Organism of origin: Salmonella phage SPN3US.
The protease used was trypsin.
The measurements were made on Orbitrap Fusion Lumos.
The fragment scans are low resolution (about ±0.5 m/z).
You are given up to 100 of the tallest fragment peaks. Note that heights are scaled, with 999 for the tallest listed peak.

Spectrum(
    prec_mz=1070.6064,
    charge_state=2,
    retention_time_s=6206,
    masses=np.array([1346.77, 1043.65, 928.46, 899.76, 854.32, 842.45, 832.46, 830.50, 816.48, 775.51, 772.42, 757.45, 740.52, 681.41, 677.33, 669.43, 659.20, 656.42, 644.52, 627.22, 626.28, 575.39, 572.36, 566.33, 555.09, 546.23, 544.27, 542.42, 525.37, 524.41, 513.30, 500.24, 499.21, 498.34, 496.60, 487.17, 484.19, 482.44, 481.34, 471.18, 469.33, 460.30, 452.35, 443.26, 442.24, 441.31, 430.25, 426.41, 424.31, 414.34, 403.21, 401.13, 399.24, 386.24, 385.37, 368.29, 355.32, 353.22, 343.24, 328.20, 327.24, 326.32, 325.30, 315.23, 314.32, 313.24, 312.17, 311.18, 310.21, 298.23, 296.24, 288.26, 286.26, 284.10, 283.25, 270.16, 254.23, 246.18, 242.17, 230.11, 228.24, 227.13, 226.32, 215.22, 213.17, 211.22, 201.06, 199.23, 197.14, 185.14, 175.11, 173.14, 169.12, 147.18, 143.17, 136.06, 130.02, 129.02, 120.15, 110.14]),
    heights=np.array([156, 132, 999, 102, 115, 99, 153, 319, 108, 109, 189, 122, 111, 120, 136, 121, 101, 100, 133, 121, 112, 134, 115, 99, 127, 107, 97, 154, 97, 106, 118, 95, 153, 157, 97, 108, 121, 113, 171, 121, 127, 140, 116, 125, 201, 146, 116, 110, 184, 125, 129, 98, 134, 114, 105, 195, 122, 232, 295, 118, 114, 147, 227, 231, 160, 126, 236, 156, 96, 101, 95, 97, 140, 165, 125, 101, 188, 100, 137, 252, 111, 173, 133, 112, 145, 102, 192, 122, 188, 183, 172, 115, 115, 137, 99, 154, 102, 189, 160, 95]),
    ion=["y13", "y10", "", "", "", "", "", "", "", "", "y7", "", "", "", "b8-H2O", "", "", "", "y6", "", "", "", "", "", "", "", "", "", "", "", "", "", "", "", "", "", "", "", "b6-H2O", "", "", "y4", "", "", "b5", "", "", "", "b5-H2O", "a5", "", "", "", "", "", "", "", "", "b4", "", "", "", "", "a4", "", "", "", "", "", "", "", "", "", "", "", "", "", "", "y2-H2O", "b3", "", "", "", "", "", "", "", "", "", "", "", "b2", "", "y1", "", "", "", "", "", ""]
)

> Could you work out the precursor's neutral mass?
That works out to 2139.198 Da: (m/z − 1.00728) × 2.

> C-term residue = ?
K, lysine.

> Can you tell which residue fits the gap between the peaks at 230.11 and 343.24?
For a gap of 113.13, the match is leucine or isoleucine (L/I), with residue mass 113.08.

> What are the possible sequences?
TAGIVGPVVGVM[Oxidation]GTLQALEAIK
Assignment confidence: 0.99

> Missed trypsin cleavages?
There are none.

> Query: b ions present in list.
b2, b3, b4 and b5.

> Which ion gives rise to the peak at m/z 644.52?
The peak at m/z 644.52 is y6: the last 6 residues (ALEAIK), charge 1+.

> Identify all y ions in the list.
y1, y4, y6, y7, y10 and y13.